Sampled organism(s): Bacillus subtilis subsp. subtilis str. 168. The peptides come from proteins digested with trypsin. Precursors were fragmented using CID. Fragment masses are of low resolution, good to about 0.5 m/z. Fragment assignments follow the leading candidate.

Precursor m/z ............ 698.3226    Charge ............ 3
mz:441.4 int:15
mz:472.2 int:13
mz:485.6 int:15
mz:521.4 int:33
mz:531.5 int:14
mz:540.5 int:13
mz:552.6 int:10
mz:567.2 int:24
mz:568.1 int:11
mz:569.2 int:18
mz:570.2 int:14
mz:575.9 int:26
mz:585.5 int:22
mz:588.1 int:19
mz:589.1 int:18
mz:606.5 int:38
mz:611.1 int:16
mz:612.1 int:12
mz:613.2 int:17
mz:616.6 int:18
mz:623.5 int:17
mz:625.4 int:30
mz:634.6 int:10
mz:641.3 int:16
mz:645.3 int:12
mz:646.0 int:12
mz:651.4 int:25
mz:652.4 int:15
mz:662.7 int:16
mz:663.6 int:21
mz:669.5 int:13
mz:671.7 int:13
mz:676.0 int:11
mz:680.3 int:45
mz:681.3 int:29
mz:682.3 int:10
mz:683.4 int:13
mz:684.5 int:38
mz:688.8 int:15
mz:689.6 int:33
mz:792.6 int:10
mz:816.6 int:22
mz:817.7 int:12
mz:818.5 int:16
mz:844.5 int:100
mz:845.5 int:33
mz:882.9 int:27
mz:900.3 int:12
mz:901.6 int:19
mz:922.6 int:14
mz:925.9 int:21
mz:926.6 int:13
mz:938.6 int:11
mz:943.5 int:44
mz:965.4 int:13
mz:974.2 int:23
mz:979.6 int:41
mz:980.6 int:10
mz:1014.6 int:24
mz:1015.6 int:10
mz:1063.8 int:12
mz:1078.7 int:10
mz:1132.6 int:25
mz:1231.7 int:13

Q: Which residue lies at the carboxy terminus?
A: Lysine, symbol K.

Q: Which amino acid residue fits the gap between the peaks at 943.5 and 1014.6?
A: The match is alanine (A): gap 71.1, residue mass 71.0.

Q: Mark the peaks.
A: 441.4 (y3 +FFK), 569.2 (y5 +GA), 684.5 (y6 +D), 844.5 (y7 +C[Carbamidomethyl]), 943.5 (y8 +V), 1014.6 (y9 +A), 588.1 (y10²⁺ +C[Carbamidomethyl]), 925.9 (y17²⁺), 540.5 (b10²⁺), 575.9 (b11²⁺ +A), 625.4 (b12²⁺ +V), 651.4 (b7-H2O), 669.5 (b7 or y11²⁺), 845.5 (y7 isotope), 1015.6 (y9 isotope)

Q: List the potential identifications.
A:
1) ELGGRGVSYC[Carbamidomethyl]AVC[Carbamidomethyl]DGAFFK, probability 99%

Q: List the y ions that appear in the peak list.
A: y3, y5, y6, y7, y8, y9, y10 and y17.

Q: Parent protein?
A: Thioredoxin reductase (trxB, P80880), residues 126 to 144.